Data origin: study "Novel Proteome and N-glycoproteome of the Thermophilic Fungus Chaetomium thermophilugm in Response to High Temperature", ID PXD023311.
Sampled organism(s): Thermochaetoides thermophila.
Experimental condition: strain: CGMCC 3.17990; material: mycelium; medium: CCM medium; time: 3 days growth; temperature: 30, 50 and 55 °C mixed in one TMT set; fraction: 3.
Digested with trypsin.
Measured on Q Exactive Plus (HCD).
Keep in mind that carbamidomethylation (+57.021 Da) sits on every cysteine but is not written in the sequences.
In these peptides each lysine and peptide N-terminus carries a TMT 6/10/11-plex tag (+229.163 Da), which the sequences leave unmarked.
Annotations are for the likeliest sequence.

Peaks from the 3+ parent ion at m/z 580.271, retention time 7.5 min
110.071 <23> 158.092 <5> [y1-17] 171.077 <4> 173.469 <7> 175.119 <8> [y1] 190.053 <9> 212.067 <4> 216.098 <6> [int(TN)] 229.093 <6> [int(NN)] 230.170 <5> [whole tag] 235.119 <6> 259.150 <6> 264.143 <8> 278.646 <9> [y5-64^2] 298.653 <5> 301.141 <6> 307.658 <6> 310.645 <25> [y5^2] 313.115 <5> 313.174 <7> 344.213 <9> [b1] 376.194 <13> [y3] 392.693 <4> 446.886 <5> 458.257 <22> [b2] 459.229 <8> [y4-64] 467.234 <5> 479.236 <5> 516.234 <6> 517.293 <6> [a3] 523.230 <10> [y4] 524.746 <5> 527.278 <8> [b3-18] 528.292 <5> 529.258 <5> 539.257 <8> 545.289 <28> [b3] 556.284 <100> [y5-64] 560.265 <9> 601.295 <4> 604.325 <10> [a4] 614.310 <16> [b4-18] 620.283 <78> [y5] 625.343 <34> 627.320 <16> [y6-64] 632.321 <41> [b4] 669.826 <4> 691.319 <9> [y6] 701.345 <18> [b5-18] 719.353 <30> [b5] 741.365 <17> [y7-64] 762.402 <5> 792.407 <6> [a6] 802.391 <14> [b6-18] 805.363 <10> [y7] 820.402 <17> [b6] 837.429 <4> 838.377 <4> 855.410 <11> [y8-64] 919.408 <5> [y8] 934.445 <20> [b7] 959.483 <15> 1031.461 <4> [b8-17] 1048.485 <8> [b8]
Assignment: NNSSSTNNAPM(+15.99)SNR
Assignment confidence: high
PTMs: oxidation on M11; Calculated monoisotopic mass: 1737.7903 Da; Bonds covered: 12 of 13; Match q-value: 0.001; Protein: Uncharacterized protein (CTHT_0033390, G0S5R9); Residues: 255-268; Neutral mass: 1737.791 Da